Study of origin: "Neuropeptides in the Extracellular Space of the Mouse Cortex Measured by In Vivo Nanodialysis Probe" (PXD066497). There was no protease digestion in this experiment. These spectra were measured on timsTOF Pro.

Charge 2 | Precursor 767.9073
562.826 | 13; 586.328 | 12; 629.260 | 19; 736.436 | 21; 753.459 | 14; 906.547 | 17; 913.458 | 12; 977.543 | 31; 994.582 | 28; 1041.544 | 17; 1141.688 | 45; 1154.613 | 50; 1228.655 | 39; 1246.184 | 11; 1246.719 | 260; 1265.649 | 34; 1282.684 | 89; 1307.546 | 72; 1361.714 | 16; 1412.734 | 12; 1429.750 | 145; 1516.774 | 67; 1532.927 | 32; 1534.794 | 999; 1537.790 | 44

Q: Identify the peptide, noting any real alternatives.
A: [+42.0106]-MDPKDRKKIQFS (99%)

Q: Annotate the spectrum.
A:
  1534.794 prec
  1246.719 y10
  1429.750 b11
  1282.684 b10
  1265.649 b10-NH3
  629.260 b5
  1041.544 b8
  906.547 y7
  913.458 b7
  1412.734 b11-NH3